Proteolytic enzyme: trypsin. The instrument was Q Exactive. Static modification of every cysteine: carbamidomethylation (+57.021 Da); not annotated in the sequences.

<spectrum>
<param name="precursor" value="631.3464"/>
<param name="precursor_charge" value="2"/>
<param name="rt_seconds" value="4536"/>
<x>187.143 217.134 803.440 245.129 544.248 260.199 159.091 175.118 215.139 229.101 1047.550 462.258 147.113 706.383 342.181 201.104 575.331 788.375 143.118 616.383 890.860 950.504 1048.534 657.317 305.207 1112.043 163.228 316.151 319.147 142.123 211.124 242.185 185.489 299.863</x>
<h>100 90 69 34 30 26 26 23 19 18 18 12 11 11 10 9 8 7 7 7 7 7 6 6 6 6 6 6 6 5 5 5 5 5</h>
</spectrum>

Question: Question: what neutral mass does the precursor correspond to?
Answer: 1260.678 Da, calculated as (m/z − 1.00728) × 2.

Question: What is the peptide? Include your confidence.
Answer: TLPFPMLSDIK - 99%

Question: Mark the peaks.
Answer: 147.113 (y1); 187.143 (a2); 201.104 (int. PM-CO); 215.139 (b2); 217.134 (int. PF-CO); 229.101 (int. PM); 242.185 (y2-H2O); 245.129 (int. PF); 260.199 (y2); 316.151 (int. LSD); 342.181 (int. PFP); 462.258 (y4); 544.248 (int. PMLSD); 575.331 (y5); 706.383 (y6); 803.440 (y7); 950.504 (y8); 1047.550 (y9)

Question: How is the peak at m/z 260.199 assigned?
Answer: m/z 260.199 is y2: the last 2 residues (IK), charge 1+.